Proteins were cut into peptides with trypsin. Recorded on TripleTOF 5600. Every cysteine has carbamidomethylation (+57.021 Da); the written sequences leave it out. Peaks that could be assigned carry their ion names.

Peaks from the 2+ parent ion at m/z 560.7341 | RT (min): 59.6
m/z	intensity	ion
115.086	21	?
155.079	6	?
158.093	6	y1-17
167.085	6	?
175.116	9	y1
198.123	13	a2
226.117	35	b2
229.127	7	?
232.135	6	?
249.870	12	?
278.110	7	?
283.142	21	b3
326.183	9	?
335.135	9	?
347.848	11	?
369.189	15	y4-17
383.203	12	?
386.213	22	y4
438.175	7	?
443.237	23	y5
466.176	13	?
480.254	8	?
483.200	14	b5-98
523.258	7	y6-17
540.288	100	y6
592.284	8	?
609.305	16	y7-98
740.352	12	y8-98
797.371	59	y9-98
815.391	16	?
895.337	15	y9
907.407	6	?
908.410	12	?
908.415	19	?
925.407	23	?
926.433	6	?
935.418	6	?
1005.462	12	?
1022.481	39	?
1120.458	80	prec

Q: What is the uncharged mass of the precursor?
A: It is 1119.454 Da, since (m/z − 1.00728) × 2 gives that value.

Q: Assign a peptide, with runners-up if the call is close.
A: PQGMS[Phospho]PGPGGR [99%]

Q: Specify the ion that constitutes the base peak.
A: The signal at m/z 540.288 corresponds to y6, namely the last 6 residues (PGPGGR), charge 1+.

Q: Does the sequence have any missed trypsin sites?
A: None.

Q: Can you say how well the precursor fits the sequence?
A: The computed m/z is 560.7339; the error is therefore +0.4 ppm.

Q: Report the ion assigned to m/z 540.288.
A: For m/z 540.288, the assignment is y6: the last 6 residues (PGPGGR), charge 1+.